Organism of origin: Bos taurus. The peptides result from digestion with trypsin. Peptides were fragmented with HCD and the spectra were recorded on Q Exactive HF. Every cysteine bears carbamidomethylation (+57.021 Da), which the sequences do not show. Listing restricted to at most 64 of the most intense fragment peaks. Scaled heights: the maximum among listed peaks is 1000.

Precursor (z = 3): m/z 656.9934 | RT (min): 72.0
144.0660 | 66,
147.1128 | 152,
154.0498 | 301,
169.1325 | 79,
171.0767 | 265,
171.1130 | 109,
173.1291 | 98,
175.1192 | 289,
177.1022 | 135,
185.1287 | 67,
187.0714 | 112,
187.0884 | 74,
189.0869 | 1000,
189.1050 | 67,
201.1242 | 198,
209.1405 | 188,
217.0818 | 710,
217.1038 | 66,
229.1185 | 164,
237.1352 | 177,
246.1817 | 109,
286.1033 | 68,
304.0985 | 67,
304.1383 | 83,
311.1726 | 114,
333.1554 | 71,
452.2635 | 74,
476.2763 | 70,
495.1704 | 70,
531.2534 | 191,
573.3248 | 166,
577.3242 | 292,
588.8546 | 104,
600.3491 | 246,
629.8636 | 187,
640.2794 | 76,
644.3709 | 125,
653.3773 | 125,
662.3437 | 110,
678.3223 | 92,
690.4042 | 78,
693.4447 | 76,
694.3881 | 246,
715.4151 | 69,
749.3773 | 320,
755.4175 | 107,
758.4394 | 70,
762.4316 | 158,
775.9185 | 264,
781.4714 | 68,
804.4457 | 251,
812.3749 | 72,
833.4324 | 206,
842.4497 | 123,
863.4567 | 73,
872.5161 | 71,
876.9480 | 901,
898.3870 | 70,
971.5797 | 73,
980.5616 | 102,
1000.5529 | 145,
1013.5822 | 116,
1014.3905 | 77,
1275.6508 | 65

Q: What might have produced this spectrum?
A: SESDYEILERFPGASLR, confident, 99%

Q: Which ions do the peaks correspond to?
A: 175.1192 [y1]; 600.3491 [y6]; 452.2635 [y8^2+]; 573.3248 [y10^2+]; 629.8636 [y11^2+]; 694.3881 [y12^2+]; 775.9185 [y13^2+]; 833.4324 [y14^2+]; 876.9480 [y15^2+]; 217.0818 [b2]; 286.1033 [b3-H2O]; 189.0869 [a2]; 173.1291 [int(SL-CO)]; 201.1242 [int(SL)]; 495.1704 [int(ESDY)]

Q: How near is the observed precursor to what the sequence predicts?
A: The error is -0.3 ppm, given a calculated m/z of 656.9936.

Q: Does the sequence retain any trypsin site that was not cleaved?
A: 1 left uncut: after R10.